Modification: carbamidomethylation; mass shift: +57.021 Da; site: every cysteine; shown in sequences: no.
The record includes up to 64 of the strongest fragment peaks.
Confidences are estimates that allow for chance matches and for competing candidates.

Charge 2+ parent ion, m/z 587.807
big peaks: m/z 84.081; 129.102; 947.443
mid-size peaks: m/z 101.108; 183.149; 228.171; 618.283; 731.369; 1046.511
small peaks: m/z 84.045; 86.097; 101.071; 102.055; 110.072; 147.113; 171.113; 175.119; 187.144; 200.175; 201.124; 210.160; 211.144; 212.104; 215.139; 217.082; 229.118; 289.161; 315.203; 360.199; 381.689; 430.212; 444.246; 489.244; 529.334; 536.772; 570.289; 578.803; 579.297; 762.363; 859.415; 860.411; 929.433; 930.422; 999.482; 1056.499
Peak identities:
y1 +R	175.119
y2 +N	289.161
y3 +A	360.199
y4 +E	489.244
y5 +E	618.283
y6 +L	731.369
y7 +E	860.411
y8 +S	947.443
y9 +V	1046.511
b2 +KV	228.171
b3 +S	315.203
b4 +E	444.246
y8-H2O	929.433
y8-NH3	930.422
b2-H2O	210.160
b2-NH3	211.144
a1	101.108
a2	200.175
p-H2O++	578.803
p-NH3++	579.297
internal SE	217.082
Imm-E-H2O	84.045
Imm-K-NH3	84.081
Imm-L/I	86.097
Imm-E	102.055
Assignment: KVSELEEANR [almost certain, 99%]
Mods: none; Molecular formula: C48H83N15O19; Monoisotopic mass: 1173.5990 Da; Explained intensity: 62%; Protein: Ankyrin repeat protein 1 (GL50803_0017551, A8BPT2); Location: 651-660; Species: Giardia intestinalis; Order not shown by the fragments: none

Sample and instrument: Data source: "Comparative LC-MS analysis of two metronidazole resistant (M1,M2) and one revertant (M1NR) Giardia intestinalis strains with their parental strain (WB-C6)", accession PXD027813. The sample analysed here came from Giardia lamblia ATCC 50803. enzyme=trypsin. Run on Q Exactive Plus, fragmented with HCD.